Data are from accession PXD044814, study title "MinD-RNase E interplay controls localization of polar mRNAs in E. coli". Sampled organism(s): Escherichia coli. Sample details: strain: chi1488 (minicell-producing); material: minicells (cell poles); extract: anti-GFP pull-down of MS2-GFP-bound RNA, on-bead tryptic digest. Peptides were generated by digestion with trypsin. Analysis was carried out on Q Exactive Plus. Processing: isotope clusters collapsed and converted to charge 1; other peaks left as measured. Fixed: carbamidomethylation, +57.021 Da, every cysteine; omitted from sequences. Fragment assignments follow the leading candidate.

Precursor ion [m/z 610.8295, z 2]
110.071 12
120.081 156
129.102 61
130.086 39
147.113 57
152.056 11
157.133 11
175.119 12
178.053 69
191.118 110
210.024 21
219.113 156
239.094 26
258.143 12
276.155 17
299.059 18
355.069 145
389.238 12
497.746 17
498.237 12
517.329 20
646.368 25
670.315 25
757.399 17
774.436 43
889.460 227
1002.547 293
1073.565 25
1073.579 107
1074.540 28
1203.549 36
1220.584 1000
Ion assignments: 147.113 [y(1)] | 276.155 [y(2)] | 389.238 [y(3)] | 517.329 [y(4)] | 646.368 [y(5)] | 774.436 [y(6)] | 889.460 [y(7)] | 1002.547 [y(8)] | 1073.579 [y(9)] | 219.113 [b(2)] | 1074.540 [b(9)] | 129.102 [y(1)-H2O] | 130.086 [y(1)-NH3] | 258.143 [y(2)-H2O] | 757.399 [y(6)-NH3] | 191.118 [a(2)] | 120.081 [immonium F]
Candidates, best first:
* FAIDQEKLEK, probability 0.99
Modified residues: none; Elemental formula: C55H89N13O18; Calculated mass: 1219.6449 Da; Precursor error: -0.3 ppm; Matched intensity: 49%; Bonds covered: 9 of 9; Measured neutral mass: 1219.644 Da